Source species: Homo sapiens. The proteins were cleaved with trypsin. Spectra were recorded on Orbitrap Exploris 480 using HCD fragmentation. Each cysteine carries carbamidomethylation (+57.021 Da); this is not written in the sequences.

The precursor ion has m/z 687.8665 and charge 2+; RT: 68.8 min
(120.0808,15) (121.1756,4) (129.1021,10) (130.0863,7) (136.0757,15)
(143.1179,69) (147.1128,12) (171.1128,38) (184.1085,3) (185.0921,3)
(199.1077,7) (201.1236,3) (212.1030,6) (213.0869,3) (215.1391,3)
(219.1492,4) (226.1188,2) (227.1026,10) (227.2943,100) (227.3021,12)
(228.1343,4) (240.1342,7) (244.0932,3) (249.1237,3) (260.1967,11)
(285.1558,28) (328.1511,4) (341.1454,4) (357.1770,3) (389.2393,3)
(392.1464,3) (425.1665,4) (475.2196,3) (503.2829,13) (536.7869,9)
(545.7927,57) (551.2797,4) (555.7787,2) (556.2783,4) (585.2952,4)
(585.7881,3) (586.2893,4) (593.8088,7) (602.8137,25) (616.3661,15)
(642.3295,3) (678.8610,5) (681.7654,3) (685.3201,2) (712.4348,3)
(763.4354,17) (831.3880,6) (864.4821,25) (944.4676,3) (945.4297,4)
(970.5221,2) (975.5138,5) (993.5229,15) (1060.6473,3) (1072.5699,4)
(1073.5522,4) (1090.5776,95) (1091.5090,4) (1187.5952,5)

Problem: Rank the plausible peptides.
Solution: GINPETFLNEIK, 0.99

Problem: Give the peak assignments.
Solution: 120.08 [F immonium], 129.10 [y1-H2O], 130.09 [y1-NH3], 143.12 [a2], 147.11 [y1], 171.11 [b2], 184.11 [int NP-CO], 199.11 [int PE-CO], 212.10 [int NP], 227.10 [int PE], 228.13 [int IN], 244.09 [int NE], 249.12 [int TF], 260.20 [y2], 285.16 [b3], 328.15 [int PET], 341.15 [int NPE], 357.18 [int LNE], 389.24 [y3], 475.22 [int PETF], 503.28 [y4], 536.79 [y9-H2O²⁺], 545.79 [y9²⁺], 593.81 [y10-H2O²⁺], 602.81 [y10²⁺], 616.37 [y5], 678.86 [prec-H2O²⁺], 763.44 [y6], 864.48 [y7], 975.51 [y8-H2O], 993.52 [y8], 1072.57 [y9-H2O], 1073.55 [y9-NH3], 1090.58 [y9], 1187.60 [y10-NH3]